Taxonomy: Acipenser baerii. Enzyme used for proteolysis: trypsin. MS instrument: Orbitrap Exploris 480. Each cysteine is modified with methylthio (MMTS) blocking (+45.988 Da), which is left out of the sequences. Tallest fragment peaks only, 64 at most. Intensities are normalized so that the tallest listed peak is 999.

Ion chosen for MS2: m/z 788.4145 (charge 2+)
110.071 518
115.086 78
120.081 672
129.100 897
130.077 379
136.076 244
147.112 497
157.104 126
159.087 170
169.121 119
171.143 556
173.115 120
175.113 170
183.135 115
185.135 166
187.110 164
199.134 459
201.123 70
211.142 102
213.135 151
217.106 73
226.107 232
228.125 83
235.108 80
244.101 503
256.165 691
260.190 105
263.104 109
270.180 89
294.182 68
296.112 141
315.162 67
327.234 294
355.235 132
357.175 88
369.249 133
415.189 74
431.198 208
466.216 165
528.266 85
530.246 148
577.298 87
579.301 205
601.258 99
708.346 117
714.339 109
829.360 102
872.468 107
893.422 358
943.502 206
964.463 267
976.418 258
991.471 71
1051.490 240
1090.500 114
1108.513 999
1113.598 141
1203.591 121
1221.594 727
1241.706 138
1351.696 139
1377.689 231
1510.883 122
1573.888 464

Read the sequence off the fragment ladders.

Neutral precursor mass: 1574.814 Da, from m/z 788.4145 at charge 2+.

y ions read from the C-terminal end; the starting point is water plus a proton (19.018):
y1 147.112: +128.094 = K
y(n) 466.216: +319.104 = an unassigned stretch
y(n) 579.301: +113.085 = L/I
y(n) 708.346: +129.045 = E
y(n) 893.422: +185.076 = a gap that may be A + N, or G + Q (this step gives no order)
y(n) 964.463: +71.041 = A
y(n) 1051.490: +87.027 = S
y(n) 1108.513: +57.023 = G
y(n) 1221.594: +113.081 = L/I
y(n) 1377.689: +156.095 = a gap that may be R, or G + V (this step gives no order)
The whole peptide (MH+) lies 198.13 above the last y ion, matching perhaps V + V

b ladder, starting at 1.007 for a proton, read from the N-terminus:
b(n) 256.165: +255.158 = a gap that may be R + V (this step gives no order)
b(n) 355.235: +99.070 = V

b 256.165 plus y 1377.689 differs from the neutral mass plus two protons by 57.03 = G

From these steps alone: [198.13 Da]GVLGSA[185.076 Da]EL[319.104 Da]K. L stands for leucine or isoleucine, which have the same mass.

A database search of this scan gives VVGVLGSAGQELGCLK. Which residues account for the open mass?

The gap of 198.13 is VV, calculated 198.137.
The gap of 185.076 is GQ, calculated 185.080.
The gap of 319.104 is GC(+45.99)L, calculated 319.102.
Peptide mass: 1574.816 Da (calculated).

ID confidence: 0.99
Peak identities: 1108.513 (y_11), 1221.594 (y_12), 256.165 (b_3), 147.112 (y_1), 893.422 (y_8), 964.463 (y_9), 1051.490 (y_10), 1377.689 (y_14), 579.301 (y_5), 466.216 (y_4), 369.249 (int(VGVL)), 355.235 (b_4), 1203.591 (y_12-H2O), 708.346 (y_6), 1090.500 (y_11-H2O), 270.180 (int(GVL))